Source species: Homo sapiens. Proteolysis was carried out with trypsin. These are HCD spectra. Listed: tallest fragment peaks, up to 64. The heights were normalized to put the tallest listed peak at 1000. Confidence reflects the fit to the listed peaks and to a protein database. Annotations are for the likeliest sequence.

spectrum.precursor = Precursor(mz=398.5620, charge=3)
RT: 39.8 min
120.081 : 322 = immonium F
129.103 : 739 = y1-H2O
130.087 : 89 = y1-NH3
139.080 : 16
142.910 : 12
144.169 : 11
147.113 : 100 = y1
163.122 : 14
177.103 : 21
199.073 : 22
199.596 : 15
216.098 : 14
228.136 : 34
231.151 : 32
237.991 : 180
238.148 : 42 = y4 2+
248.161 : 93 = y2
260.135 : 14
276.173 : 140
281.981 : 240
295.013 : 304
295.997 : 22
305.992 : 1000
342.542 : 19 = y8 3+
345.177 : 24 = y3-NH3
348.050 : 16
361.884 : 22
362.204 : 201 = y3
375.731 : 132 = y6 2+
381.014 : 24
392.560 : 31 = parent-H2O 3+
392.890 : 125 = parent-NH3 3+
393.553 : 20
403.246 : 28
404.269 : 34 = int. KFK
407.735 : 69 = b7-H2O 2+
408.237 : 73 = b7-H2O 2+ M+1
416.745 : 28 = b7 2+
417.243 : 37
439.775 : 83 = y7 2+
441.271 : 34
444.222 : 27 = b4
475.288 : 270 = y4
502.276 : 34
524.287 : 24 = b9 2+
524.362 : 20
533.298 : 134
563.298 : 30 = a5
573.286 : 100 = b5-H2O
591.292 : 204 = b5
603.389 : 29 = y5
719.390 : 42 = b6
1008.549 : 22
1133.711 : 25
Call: (pyro)-QGFKFKLNTK
Match probability: 99%
Modified residues: cyclisation to pyroglutamate on the N-terminus | Molecular formula: C57H88N14O14 | Calculated mass: 1192.6604 Da | Error: +3.1 ppm | Observed mass: 1192.664 Da | Order not shown by the fragments: Q1-G2